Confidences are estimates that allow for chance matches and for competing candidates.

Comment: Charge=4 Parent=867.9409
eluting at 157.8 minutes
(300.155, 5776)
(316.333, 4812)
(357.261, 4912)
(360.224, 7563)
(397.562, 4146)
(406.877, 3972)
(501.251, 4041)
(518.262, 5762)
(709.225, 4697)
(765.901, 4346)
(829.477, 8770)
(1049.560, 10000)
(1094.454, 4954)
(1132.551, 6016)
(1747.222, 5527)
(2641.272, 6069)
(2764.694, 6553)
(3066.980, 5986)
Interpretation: AVEAFIDSAEVVVIGFLEGEESQGYQELVAAAK
Estimated probability: 60%
Precursor neutral mass: 3467.734 Da
Interpreted peaks:
| m/z | ion |
|---|---|
| 300.155 | b3 |
| 360.224 | y4 |
| 518.262 | b5 |
| 829.477 | y8 |
| 1049.560 | y10 |
| 1132.551 | b11 |

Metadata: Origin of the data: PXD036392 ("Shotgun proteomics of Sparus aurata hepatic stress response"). The sample originates from Sparus aurata. Conditions of this sample: material: liver; trial: overcrowding; time: 54 days. enzyme=trypsin. Tandem mass spectra were obtained on Q Exactive.